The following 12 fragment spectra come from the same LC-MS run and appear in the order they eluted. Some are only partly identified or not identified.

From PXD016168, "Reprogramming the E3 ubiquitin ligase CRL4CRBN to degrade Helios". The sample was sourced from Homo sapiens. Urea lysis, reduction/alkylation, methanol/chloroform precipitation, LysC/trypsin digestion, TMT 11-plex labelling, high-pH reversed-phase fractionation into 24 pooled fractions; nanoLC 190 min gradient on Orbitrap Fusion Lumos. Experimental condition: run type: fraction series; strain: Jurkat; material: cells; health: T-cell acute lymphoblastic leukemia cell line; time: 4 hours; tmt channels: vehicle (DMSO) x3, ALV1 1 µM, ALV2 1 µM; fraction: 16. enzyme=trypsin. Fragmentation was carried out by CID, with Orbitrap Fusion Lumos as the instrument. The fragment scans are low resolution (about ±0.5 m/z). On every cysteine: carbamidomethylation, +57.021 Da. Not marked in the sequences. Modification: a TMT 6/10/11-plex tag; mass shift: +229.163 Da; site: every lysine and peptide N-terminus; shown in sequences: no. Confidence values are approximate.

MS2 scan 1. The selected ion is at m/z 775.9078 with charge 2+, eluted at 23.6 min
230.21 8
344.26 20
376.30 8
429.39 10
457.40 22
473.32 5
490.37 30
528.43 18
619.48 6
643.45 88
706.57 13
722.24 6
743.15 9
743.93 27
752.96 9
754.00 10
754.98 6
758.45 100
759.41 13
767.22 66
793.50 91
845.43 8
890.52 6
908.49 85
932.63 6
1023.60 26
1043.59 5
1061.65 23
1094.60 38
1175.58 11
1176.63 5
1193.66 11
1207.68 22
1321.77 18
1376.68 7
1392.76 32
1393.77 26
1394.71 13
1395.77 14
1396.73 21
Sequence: NLADDSSENK
Confidence: 99%
Matched peaks: y1 = 376.30, y2 = 490.37, y3 = 619.48, y4 = 706.57, y5 = 793.50, y6 = 908.49, y7 = 1023.60, y8 = 1094.60, y9 = 1207.68, b1 = 344.26, b2 = 457.40, b3 = 528.43, b4 = 643.45, b5 = 758.45, b6 = 845.43, b7 = 932.63, b8 = 1061.65, b9 = 1175.58, y2-NH3 = 473.32, y6-H2O = 890.52, b8-H2O = 1043.59, a2 = 429.39, prec-H2O²⁺ = 767.22, b5+i = 759.41, b9+i = 1176.63

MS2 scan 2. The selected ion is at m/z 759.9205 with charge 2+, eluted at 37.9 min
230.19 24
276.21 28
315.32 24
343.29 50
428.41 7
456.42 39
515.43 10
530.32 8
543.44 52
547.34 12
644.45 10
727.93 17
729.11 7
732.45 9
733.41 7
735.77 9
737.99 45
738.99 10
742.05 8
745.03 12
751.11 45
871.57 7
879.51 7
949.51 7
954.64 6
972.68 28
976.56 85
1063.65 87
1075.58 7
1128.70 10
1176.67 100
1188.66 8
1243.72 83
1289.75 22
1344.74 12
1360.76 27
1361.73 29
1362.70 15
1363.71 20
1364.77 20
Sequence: IISPGSSTPSSTR
Confidence: 99%
Matched peaks: y2 = 276.21, y5 = 547.34, y9 = 879.51, y10 = 976.56, y11 = 1063.65, y12 = 1176.67, b1 = 343.29, b2 = 456.42, b3 = 543.44, b7 = 871.57, b8 = 972.68, b11 = 1243.72, b12 = 1344.74, y5-NH3 = 530.32, b8-H2O = 954.64, a1 = 315.32, a2 = 428.41, a3 = 515.43, a10 = 1128.70, prec-H2O²⁺ = 751.11

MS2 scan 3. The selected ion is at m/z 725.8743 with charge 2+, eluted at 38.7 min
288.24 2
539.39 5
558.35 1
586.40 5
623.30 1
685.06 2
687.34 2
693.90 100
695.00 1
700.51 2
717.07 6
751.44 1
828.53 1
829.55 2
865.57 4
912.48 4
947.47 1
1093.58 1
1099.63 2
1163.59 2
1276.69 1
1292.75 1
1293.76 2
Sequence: AQEEM[+15.9949]ISELR
Confidence: 90%
Matched peaks: y2 = 288.24, b3 = 558.35, b4 = 687.34, b6 = 947.47, b8 = 1163.59, b9 = 1276.69, prec-H2O²⁺ = 717.07

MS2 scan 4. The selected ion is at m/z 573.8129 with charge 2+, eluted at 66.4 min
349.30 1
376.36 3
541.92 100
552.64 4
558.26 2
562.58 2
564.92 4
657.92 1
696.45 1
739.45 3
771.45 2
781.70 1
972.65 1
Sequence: FM[+15.9949]ATYLR
Confidence: 90%
Matched peaks: y4 = 552.64, b4 = 696.45, b6 = 972.65, a1 = 349.30, prec-H2O²⁺ = 564.92

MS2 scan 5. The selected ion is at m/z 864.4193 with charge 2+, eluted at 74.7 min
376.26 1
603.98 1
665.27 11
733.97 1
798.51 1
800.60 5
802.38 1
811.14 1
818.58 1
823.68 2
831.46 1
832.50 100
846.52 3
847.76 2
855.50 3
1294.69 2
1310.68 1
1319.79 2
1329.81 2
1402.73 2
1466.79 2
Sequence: GMPTGEAM[+15.9949]VAFESR
Confidence: 85%
Matched peaks: b12 = 1466.79, b11-H2O = 1319.79

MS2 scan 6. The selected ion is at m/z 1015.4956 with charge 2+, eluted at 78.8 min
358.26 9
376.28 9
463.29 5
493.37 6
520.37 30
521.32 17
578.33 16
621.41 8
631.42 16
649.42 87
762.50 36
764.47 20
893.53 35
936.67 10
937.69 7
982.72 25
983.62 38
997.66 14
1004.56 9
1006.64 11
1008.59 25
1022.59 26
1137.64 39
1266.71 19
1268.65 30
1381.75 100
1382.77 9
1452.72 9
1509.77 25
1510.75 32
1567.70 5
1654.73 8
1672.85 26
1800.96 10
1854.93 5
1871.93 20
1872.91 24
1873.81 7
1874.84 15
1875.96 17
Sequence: GAYGALMDEEDEGSK
Confidence: 99%
Matched peaks: y1 = 376.28, y2 = 463.29, y3 = 520.37, y5 = 764.47, y7 = 1022.59, y8 = 1137.64, y9 = 1268.65, y10 = 1381.75, y11 = 1452.72, y12 = 1509.77, y13 = 1672.85, b2 = 358.26, b4 = 578.33, b6 = 762.50, b8 = 1008.59, b10 = 1266.71, b12 = 1510.75, b13 = 1567.70, b14 = 1654.73, y7-H2O = 1004.56, a3 = 493.37, a5 = 621.41, b5-H2O or y4-H2O = 631.42, y4 or b5 = 649.42, y6 or b7 = 893.53, prec-H2O²⁺ = 1006.64, y10+i = 1382.77

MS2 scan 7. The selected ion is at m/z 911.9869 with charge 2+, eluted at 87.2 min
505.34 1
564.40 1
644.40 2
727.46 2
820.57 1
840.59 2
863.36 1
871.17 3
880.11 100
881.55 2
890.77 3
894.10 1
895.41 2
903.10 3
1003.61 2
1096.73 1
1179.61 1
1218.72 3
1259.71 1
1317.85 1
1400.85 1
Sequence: EM[+15.9949]VSQYLYTSK
Confidence: 90%
Matched peaks: y3 = 564.40, y4 = 727.46, y8 = 1218.72, b5 = 820.57, b8 = 1259.71, prec-H2O²⁺ = 903.10

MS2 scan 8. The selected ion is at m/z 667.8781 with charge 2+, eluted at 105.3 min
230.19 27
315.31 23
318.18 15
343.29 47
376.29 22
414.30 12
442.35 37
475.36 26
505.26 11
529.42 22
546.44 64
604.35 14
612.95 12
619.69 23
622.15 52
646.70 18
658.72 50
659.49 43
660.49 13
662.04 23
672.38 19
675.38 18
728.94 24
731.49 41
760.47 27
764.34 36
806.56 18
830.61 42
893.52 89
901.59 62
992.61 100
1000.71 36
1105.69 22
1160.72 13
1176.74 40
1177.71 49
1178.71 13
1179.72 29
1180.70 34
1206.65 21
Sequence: LVSMAVAVCR
Confidence: 99%
Matched peaks: y4 = 505.26, y5 = 604.35, y6 = 675.38, y7 = 806.56, y8 = 893.52, y9 = 992.61, b1 = 343.29, b2 = 442.35, b3 = 529.42, b4 = 660.49, b5 = 731.49, b6 = 830.61, b7 = 901.59, b8 = 1000.71, b9 = 1160.72, y2-NH3 = 318.18, a1 = 315.31, a2 = 414.30, prec-H2O²⁺ = 658.72

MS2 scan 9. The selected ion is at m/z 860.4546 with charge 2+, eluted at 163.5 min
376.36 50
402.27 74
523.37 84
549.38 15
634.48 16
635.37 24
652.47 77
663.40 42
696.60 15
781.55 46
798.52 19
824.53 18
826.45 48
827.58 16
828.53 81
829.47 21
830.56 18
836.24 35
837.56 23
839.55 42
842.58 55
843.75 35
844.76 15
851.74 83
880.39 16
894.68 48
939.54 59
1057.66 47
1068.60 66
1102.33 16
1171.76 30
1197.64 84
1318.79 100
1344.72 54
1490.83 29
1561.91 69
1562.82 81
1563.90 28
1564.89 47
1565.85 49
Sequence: GDFNYLEEFK
Confidence: 99%
Matched peaks: y1 = 376.36, y2 = 523.37, y3 = 652.47, y4 = 781.55, y5 = 894.68, y6 = 1057.66, y7 = 1171.76, y8 = 1318.79, b2 = 402.27, b3 = 549.38, b4 = 663.40, b5 = 826.45, b6 = 939.54, b7 = 1068.60, b8 = 1197.64, b9 = 1344.72, y3-H2O = 634.48, a4 = 635.37, a5 = 798.52, prec-H2O²⁺ = 851.74, b5+i = 827.58

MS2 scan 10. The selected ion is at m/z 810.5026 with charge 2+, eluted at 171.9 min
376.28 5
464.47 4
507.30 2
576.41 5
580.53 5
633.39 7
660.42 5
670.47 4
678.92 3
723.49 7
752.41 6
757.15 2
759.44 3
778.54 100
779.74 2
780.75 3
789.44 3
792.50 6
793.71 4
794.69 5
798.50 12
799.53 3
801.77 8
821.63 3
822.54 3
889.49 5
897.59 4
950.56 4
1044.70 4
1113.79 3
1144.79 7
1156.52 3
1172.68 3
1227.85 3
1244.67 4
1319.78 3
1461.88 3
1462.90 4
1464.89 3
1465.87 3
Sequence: VM[+15.9949]PLIIQGFK
Confidence: 65%
Competing matches: AFQGLTQLRK (15%)
Matched peaks, assuming the first: y1 = 376.28, y3 = 580.53, y5 = 821.63, y8 = 1144.79, b5 = 799.53, b9 = 1244.67, b9-NH3 = 1227.85, prec-H2O²⁺ = 801.77

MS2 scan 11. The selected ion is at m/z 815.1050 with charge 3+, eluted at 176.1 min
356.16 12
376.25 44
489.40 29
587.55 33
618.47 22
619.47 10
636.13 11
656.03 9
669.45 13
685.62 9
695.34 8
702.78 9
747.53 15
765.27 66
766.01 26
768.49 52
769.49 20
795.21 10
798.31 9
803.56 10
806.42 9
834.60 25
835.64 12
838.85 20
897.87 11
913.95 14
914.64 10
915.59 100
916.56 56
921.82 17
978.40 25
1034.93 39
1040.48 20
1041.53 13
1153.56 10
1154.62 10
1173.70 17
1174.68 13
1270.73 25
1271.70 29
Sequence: NEPVVFPEEPEISEELK
Confidence: 99%
Matched peaks: y1 = 376.25, y2 = 489.40, y3 = 618.47, y4 = 747.53, y5 = 834.60, y8 = 1173.70, y8²⁺ = 587.55, y11²⁺ = 765.27, y12²⁺ = 838.85, b4 = 669.45, b5 = 768.49, b6 = 915.59, b9 = 1270.73, b9²⁺ = 636.13, b14²⁺ = 913.95, b15²⁺ = 978.40, b16²⁺ = 1034.93, y3+i = 619.47, b5+i = 769.49, y5+i = 835.64, b6+i = 916.56, y8+i = 1174.68

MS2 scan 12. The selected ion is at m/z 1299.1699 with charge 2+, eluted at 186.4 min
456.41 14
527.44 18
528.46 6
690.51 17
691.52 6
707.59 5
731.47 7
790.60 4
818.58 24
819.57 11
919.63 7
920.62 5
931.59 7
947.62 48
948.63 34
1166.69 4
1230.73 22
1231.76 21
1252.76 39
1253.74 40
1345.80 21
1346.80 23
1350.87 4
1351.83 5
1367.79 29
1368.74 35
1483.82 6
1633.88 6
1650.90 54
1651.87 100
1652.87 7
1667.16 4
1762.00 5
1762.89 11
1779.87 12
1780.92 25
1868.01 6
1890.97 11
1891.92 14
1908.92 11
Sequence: LIAYQEPADDSSFSLSQEVLR
Confidence: 90%
Matched peaks: y6 = 731.47, y8 = 931.59, y11 = 1252.76, y12 = 1367.79, y15 = 1650.90, y16 = 1779.87, b2 = 456.41, b3 = 527.44, b4 = 690.51, b5 = 818.58, b6 = 947.62, b9 = 1230.73, b10 = 1345.80, y12-NH3 = 1350.87, y15-NH3 = 1633.88, y16-H2O = 1762.00, y16-NH3 = 1762.89, y17-NH3 = 1890.97, a5 = 790.60, a6 = 919.63, b3+i = 528.46, b4+i = 691.52, b5+i = 819.57, b6+i = 948.63, b9+i = 1231.76, y17-NH3+i = 1891.92